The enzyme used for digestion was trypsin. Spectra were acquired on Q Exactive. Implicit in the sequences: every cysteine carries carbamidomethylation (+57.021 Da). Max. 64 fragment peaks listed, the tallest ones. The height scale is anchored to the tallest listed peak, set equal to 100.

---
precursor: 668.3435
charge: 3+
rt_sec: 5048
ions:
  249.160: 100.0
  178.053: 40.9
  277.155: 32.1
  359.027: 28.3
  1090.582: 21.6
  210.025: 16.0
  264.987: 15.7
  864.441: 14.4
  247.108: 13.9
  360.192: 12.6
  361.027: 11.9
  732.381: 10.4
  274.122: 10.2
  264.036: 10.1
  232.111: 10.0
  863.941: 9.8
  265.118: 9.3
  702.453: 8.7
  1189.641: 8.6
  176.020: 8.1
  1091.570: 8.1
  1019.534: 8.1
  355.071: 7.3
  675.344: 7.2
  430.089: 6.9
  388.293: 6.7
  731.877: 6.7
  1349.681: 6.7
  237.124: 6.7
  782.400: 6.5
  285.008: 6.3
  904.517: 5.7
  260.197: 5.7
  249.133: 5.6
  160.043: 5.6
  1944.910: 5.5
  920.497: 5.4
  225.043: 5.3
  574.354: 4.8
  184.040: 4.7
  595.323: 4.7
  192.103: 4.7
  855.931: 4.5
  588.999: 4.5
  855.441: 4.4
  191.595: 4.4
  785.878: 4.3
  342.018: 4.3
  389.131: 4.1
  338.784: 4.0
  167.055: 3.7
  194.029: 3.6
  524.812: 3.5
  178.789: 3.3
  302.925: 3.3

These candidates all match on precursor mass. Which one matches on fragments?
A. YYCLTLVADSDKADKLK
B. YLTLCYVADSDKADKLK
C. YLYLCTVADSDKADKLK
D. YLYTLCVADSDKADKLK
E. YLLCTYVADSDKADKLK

D
b and y ions matched in the spectrum: 10 for A, 12 for B, 13 for C, 16 for D and 12 for E.

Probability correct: 99%
Peak assignments: a2 249.160, b2 277.155, y10 1090.582, y15^2 isotope 864.441, YT-H2O internal 247.108, y13^2 isotope 732.381, LC internal 274.122, y15^2 863.941, YT internal 265.118, y6 702.453, y11 1189.641, y9 1019.534, y12^2 675.344, y3 388.293, y13^2 731.877, y12 1349.681, YT-CO internal 237.124, y14^2 782.400, y8 904.517, y2 260.197, y16^2 920.497, y5 574.354, y11^2 595.323, y15-NH3^2 855.441, ADSD internal 389.131